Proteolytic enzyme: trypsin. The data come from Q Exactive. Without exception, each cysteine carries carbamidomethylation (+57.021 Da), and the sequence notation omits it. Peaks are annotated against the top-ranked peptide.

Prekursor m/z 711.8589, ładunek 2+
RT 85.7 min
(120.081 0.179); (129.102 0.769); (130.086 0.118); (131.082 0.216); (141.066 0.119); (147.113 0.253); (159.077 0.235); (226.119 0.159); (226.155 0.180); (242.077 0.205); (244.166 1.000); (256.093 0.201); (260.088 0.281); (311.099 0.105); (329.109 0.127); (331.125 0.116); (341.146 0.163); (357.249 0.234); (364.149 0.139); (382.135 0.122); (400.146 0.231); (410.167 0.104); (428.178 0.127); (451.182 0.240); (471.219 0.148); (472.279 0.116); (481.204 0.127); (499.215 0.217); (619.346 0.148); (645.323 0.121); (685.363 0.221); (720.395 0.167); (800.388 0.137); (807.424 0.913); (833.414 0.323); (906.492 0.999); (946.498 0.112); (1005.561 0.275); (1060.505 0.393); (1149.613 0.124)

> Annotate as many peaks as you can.
| m/z | ion |
|---|---|
| 147.113 | y1 |
| 244.166 | y2 |
| 357.249 | y3 |
| 472.279 | y4 |
| 619.346 | y5 |
| 720.395 | y6 |
| 807.424 | y7 |
| 906.492 | y8 |
| 1005.561 | y9 |
| 1149.613 | y11 |
| 159.077 | b2 |
| 331.125 | b4 |
| 129.102 | y1-H2O |
| 130.086 | y1-NH3 |
| 226.155 | y2-H2O |
| 141.066 | b2-H2O |
| 256.093 | b3-H2O |
| 400.146 | b5-H2O |
| 499.215 | b6-H2O |
| 131.082 | a2 |
| 242.077 | int. SDG-H2O |
| 260.088 | int. SDG |
| 364.149 | int. TFD |
| 451.182 | int. STFD |
| 120.081 | imm(F) |

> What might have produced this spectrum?
ASDGSVVSTFDLPK 99%
Probably co-isolated: RDFTLAELKPYDGLENPR (3+), giving y6 685.363, y7 800.388, b7 833.414, b8 946.498, y9 1060.505